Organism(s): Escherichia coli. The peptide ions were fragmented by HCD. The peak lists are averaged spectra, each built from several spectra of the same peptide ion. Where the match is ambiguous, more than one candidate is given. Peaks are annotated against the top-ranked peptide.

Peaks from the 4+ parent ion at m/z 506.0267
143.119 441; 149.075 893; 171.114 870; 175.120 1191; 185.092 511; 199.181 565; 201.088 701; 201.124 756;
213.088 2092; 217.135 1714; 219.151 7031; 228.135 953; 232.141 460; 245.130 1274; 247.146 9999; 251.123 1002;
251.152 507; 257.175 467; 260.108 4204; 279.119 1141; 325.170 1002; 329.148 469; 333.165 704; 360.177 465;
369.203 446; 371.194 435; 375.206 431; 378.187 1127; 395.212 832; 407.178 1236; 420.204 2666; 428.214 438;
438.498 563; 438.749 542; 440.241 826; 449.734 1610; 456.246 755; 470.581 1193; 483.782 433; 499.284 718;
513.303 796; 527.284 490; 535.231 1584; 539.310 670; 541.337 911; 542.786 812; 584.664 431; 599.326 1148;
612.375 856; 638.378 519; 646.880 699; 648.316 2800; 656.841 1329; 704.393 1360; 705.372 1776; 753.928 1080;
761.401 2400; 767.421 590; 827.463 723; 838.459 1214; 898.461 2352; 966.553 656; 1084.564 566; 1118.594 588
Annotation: 175.12 y1+ | 232.14 y2+ | 420.20 y4+ | 535.23 y5+ | 648.32 y6+ | 761.40 y7+ | 898.46 y8+ | 449.73 y8++ | 1084.56 y10+ | 542.79 y10++ | 599.33 y11++ | 656.84 y12++ | 705.37 y13++ | 470.58 y13+++ | 527.28 y15+++ | 541.34 b5+ | 612.38 b6+ | 371.19 internal AEVA
Top hit: IKAEVAPDLSVHLLDGMGR (high, 99%)
Modifications: none | Molecular formula: C88H149N25O27S | Explained intensity: 31% | Protein: Lipid-A-disaccharide synthase (lpxB, P10441) | Location: 244-262 | Order not shown by the fragments: I1-E4, S10-V11, G16-M17